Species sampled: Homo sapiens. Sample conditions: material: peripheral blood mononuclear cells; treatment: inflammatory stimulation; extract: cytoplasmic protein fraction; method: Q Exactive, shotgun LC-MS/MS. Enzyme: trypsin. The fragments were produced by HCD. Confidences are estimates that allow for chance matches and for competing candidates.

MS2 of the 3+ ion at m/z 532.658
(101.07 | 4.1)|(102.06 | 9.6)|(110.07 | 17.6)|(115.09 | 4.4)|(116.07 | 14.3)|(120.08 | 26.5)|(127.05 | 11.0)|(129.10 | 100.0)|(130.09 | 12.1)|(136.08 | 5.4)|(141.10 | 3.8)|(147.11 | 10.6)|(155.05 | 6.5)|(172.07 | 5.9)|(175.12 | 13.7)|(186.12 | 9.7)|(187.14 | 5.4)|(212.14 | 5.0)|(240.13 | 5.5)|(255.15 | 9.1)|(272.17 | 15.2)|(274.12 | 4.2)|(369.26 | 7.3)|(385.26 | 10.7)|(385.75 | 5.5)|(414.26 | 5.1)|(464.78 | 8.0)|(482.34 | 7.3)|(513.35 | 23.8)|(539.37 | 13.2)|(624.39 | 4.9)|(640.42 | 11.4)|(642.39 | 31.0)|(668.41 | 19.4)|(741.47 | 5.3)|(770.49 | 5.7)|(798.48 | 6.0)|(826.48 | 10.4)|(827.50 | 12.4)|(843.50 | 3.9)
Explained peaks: 642.39 y5, 513.35 y4, 668.41 b6, 272.17 y2, 175.12 y1, 539.37 b5, 640.42 a6, 385.26 y3, 826.48 b8, 186.12 int GK, 102.06 E immonium, 255.15 y2-NH3, 464.78 y8++, 369.26 b3, 482.34 b4, 798.48 precursor++, 770.49 y6, 385.75 y6++, 414.26 y7++, 624.39 y5-H2O
Potential peptides:
1. RVLLGETGKEKLPR, 0.99
Modified residues: none
Elemental formula: C70H126N22O20
Monoisotopic mass: 1594.9519 Da
Share of listed intensity explained: 46%
Bonds covered: 11 of 13
From protein: Small ribosomal subunit protein uS17 (RPS11, P62280)
Precursor neutral mass: 1594.952 Da